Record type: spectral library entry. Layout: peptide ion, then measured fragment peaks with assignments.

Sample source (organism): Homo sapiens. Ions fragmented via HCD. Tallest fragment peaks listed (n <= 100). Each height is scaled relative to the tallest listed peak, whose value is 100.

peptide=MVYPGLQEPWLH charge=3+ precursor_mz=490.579
110.072	34	Imm-H
110.078	3	?
120.081	35	?
129.067	5	?
129.102	4	?
136.076	27	Imm-Y
143.118	7	?
155.082	21	int PG
156.077	82	y1
158.100	13	?
159.092	6	Imm-W
172.107	4	?
175.120	4	?
177.103	14	?
185.165	6	?
201.124	11	?
203.122	37	a2
228.704	4	?
231.116	39	b2
240.096	6	int QE-18
241.082	23	?
251.150	6	y2-18
256.145	7	int PW-28
258.108	13	int QE
268.164	19	int PGL
269.161	57	y2
284.140	50	int PW
318.146	35	int YPG
349.158	6	?
351.851	6	?
355.855	5	?
394.178	22	b3
395.172	10	?
396.224	20	int PGLQ
397.227	35	int PWL
426.245	12	?
455.240	22	y3
464.347	7	?
477.244	8	?
484.237	6	?
525.268	25	int PGLQE
548.254	78	b5
552.294	100	y4
576.304	5	?
630.336	7	?
661.344	29	b6
663.325	48	y5-18
681.335	9	y5
777.417	7	?
783.619	7	?
789.394	8	b7
792.367	21	y6-17
950.088	8	?
1400.305	8	?
Probability correct: 0.99

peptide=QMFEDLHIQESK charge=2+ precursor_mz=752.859
104.053	8	Imm-M
110.072	36	Imm-H
120.081	100	Imm-F
129.102	59	y1-18
130.065	6	?
130.086	24	y1-17
133.043	6	?
136.076	20	?
141.102	6	?
143.118	5	?
147.077	13	?
147.113	33	y1
150.058	9	?
159.076	4	?
159.091	9	?
167.081	47	?
171.113	5	?
173.128	12	?
175.119	22	?
184.108	45	?
186.087	5	?
198.123	9	?
199.181	4	?
200.140	9	?
201.123	16	?
213.123	6	?
214.101	21	?
216.135	11	y2-18
219.113	8	?
226.118	18	?
227.175	5	?
232.112	29	a2
234.145	55	y2
242.096	23	b2-18
246.144	5	?
249.123	14	int FE-28
251.150	13	int LH
252.110	9	?
258.145	4	?
260.106	21	b2
277.119	18	int FE
325.187	4	?
345.177	20	y3-18
363.187	15	y3
366.179	22	int DLH
373.150	15	?
389.162	5	b3-18
390.148	12	b3-17
390.213	4	?
391.158	4	?
392.146	19	int FED
465.249	4	?
473.236	6	y4-18
474.221	16	y4-17
491.247	30	y4
518.206	5	b4-18
523.769	12	?
541.267	5	y9-17^2
549.776	4	y9^2
591.238	5	?
604.328	33	y5
623.312	19	y10^2
627.287	4	b10-18^2
633.232	16	b5-18
634.228	18	b5-17
642.288	4	?
659.349	26	?
675.386	6	?
700.851	13	?
735.343	12	?
741.387	38	y6
743.853	50	p-18^2
744.349	94	p-17^2
746.315	9	b6-18
755.377	5	?
758.409	11	?
784.899	4	?
785.391	9	?
788.897	9	?
809.449	20	?
833.274	5	?
851.284	5	?
854.475	22	y7
856.355	5	?
883.382	5	b7-18
884.358	16	b7-17
895.317	12	?
932.517	27	?
969.493	28	y8
997.448	10	b8-17
1002.485	5	?
1057.571	13	?
1080.515	4	y9-18
1098.549	16	y9
1099.531	14	?
1125.494	6	b9-17
1245.617	30	y10
1251.644	5	?
1254.542	11	b10-17
1326.652	5	?
Probability correct: 0.99